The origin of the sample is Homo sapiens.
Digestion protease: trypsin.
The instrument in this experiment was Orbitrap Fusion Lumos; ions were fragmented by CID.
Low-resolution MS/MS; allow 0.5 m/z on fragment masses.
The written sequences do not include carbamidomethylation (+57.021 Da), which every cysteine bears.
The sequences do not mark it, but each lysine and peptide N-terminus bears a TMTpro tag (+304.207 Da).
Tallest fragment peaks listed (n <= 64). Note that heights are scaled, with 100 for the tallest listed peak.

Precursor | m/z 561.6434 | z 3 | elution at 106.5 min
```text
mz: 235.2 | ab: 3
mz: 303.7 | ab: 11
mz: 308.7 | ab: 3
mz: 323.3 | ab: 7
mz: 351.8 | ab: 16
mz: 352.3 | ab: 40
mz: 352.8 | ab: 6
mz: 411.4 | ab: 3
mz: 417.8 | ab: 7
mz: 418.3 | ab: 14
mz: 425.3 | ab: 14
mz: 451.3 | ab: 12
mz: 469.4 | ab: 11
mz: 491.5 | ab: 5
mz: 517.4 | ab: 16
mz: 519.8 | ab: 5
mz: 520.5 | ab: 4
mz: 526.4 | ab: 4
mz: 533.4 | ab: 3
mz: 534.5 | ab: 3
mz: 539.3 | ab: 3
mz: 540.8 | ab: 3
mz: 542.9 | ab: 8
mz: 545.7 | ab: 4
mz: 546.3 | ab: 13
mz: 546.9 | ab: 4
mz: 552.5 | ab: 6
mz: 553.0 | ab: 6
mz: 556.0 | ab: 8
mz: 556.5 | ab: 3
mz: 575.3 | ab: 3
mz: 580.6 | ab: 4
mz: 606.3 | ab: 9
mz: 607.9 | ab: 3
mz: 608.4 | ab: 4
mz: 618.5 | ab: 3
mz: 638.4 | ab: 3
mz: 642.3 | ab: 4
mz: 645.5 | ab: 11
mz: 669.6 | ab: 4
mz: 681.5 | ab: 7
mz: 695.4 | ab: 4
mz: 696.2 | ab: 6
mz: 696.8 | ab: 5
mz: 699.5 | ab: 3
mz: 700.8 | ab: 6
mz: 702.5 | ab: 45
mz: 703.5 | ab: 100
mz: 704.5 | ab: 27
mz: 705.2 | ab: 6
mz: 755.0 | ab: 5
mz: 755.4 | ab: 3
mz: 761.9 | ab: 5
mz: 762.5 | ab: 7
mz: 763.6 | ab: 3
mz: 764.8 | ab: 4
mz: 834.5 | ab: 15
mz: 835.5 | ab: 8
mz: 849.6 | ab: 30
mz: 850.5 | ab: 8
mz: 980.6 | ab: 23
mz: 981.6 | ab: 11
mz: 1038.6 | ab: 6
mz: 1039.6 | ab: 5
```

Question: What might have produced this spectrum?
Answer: LVQGFMPHFFR (99%)

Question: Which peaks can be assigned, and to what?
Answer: 303.7 [y4^2+]; 352.3 [y5^2+]; 417.8 [y6^2+]; 418.3 [b1]; 425.3 [b5^2+]; 451.3 [y3-H2O]; 469.4 [y3]; 517.4 [b2]; 519.8 [y8^2+]; 556.0 [p-H2O^3+]; 606.3 [y4]; 607.9 [b8^2+]; 645.5 [b3]; 681.5 [b9^2+]; 702.5 [b4]; 703.5 [y5]; 704.5 [y5 iso1]; 755.0 [b10^2+]; 834.5 [y6]; 835.5 [y6 iso1]; 849.6 [b5]; 850.5 [b5 iso1]; 980.6 [b6]; 1038.6 [y8]

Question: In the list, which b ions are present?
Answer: b1, b2, b3, b4, b5, b6, b8, b9 and b10.